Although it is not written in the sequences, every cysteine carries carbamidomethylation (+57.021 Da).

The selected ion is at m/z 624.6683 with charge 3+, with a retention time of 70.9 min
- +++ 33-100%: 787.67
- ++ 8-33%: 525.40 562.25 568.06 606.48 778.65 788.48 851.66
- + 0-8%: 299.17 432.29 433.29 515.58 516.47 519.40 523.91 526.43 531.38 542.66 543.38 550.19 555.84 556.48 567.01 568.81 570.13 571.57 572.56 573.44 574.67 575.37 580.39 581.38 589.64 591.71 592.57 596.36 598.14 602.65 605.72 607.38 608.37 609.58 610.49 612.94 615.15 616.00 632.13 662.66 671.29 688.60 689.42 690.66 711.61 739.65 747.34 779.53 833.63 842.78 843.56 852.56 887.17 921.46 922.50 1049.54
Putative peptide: no confident match
Measured neutral mass: 1870.983 Da

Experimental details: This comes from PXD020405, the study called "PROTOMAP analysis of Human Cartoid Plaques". The material is from Homo sapiens. Experimental condition: material: carotid atherosclerotic plaque tissue; clinical group: carotid atherosclerosis; method: SDS-PAGE in-gel tryptic digest, label-free LC-MS/MS; fraction: gel band 1. Digestion was done with trypsin. Fragmentation: CID. MS2 resolution: low (0.5 m/z tolerance).